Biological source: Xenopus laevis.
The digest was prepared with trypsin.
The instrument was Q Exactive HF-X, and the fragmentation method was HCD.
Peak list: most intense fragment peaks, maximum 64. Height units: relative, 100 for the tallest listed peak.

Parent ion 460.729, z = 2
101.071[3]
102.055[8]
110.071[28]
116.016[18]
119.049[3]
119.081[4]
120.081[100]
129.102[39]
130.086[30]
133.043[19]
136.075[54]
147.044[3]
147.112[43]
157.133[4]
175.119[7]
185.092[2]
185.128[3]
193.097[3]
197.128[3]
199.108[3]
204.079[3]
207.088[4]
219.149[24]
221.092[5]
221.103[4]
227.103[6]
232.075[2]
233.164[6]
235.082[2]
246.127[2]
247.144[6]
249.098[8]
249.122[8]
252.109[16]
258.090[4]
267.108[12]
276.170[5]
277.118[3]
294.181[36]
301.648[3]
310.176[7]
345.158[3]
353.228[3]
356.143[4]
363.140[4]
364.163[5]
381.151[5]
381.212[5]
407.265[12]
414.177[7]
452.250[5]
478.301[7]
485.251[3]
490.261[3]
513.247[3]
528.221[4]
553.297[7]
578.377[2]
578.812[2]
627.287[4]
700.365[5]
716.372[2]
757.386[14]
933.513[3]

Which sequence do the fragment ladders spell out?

The neutral mass is 919.443 Da for the 2+ precursor at m/z 460.729.

y series | from C-terminus | start H2O + H+ (19.018):
y1 147.112: +128.094 = K
y2 310.176: +163.064 = Y
y3 381.212: +71.036 = A
y4 452.250: +71.038 = A
y5 553.297: +101.047 = T
y6 700.365: +147.068 = F
y7 757.386: +57.021 = G
What remains between the final y ion and the whole peptide (MH+)? 163.06 = Y

YGFTAAYK matches; calculated mass 919.444 Da.

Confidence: confident, 99%
Peak annotations:
ion	m/z
y1	147.112
y2	310.176
y3	381.212
y4	452.250
y5	553.297
y6	700.365
y7	757.386
b2	221.092
y1-H2O	129.102
y1-NH3	130.086
a2	193.097
FT internal	249.122
F immonium	120.081
Y immonium	136.075